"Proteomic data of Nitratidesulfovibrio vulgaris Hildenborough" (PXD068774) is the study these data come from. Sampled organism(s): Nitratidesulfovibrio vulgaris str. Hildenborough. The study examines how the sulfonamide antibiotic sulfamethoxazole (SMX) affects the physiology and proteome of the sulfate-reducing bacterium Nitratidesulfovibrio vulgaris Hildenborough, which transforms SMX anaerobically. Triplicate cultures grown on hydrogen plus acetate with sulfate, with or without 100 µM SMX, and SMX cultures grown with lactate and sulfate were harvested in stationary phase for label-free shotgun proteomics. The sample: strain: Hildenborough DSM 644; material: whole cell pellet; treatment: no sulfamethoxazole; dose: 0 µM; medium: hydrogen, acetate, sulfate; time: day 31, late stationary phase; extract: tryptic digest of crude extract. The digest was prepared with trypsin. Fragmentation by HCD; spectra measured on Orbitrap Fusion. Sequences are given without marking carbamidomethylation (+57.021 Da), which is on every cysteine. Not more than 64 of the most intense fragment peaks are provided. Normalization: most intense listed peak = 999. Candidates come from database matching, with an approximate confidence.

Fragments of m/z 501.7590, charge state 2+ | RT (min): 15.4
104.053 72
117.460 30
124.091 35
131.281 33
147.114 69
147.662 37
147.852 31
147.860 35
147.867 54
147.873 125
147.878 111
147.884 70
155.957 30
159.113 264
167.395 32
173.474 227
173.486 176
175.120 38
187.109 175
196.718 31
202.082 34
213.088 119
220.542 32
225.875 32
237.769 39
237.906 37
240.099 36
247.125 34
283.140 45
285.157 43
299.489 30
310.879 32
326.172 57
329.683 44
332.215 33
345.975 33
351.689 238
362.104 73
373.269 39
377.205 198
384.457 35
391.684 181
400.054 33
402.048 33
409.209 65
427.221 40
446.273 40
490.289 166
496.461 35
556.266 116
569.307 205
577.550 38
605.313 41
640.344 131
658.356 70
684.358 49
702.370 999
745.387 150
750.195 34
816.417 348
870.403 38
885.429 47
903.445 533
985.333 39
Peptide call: VSNPDLTEK
Match confidence: secure, 99%
Elemental formula: C42H71N11O17 | Mass error: +0.5 ppm | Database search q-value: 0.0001 | Protein: Uncharacterized protein (DVU_1986, Q72AK6) | Organism: Nitratidesulfovibrio vulgaris | Precursor neutral mass: 1001.503 Da | Residues the ladder does not order: T7-E8
Ions assigned:
ion	m/z
y1+	147.114
a2+	159.113
b2+	187.109
internal-SN	202.082
internal-PD	213.088
b3-H2O+	283.140
internal-PDL	326.172
y6++	351.689
y3+	377.205
internal-PDLT	427.221
y4+	490.289
internal-PDLTE	556.266
y5+	605.313
y6-H2O+	684.358
y6+	702.370
y7+	816.417
y8-H2O+	885.429
y8+	903.445